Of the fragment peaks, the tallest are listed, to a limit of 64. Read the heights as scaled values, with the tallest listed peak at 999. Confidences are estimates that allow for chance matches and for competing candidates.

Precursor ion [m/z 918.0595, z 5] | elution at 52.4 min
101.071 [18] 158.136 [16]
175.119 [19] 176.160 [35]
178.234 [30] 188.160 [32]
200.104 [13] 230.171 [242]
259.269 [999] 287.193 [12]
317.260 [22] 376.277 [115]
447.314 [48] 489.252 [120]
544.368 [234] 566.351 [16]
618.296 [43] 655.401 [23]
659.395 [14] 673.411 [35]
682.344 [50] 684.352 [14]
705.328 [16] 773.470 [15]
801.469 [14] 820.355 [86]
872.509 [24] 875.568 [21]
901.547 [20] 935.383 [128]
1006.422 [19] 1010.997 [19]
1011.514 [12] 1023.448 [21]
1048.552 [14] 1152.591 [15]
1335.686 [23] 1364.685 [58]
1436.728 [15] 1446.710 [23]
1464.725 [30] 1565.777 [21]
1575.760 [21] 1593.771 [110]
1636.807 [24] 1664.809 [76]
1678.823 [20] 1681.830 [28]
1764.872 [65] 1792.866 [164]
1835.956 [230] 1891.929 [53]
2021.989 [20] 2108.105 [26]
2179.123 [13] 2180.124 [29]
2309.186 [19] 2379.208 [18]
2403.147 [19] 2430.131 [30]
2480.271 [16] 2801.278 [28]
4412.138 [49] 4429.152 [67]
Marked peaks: 376.277 [y1]; 447.314 [y2]; 544.368 [y3]; 673.411 [y4]; 801.469 [y5]; 872.509 [y6]; 2108.105 [y15]; 2379.208 [y18]; 2480.271 [y19]; 287.193 [b1]; 489.252 [b3]; 618.296 [b4]; 705.328 [b5]; 820.355 [b6]; 935.383 [b7]; 1006.422 [b8]; 682.344 [b9 2+]; 1464.725 [b10]; 1593.771 [b11]; 1664.809 [b12]; 1792.866 [b13]; 1891.929 [b14]; 2801.278 [b23]; 655.401 [y4-H2O]; 1446.710 [b10-H2O]; 1575.760 [b11-H2O]; 1436.728 [a10]; 1565.777 [a11]; 1636.807 [a12]; 1764.872 [a13]; 200.104 [int(AQ)]; 659.395 [int(AK[TMT6plex]TE)]; 101.071 [imm Q]; 230.171 [tag ion]
Best candidate: [TMT6plex]-GSDESDDAK[TMT6plex]TEAQVQSTAEAGQDVAK[TMT6plex]EEQAQEPAK[TMT6plex], carrying a sodium ion in place of a proton (+21.982 Da) at an undetermined site
Posterior probability: 90%
Other candidates: none
Protein match: Dihydrolipoyllysine-residue acetyltransferase component of pyruvate dehydrogenase complex (pdhC, P21883) | Position in protein: 88-122 | Species: Bacillus subtilis | Precursor neutral mass: 4585.261 Da

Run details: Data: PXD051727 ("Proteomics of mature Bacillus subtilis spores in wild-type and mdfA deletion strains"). The sample derives from Bacillus subtilis PY79. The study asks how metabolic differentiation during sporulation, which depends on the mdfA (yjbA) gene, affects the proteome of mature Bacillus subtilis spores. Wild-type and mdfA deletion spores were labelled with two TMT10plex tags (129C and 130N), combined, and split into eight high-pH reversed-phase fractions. Conditions of this sample: strain: PY79; material: mature spores; extract: high pH reversed-phase peptide fraction; fraction: 1. Enzymatic digestion was performed using trypsin. The mass spectrometer was Orbitrap Fusion.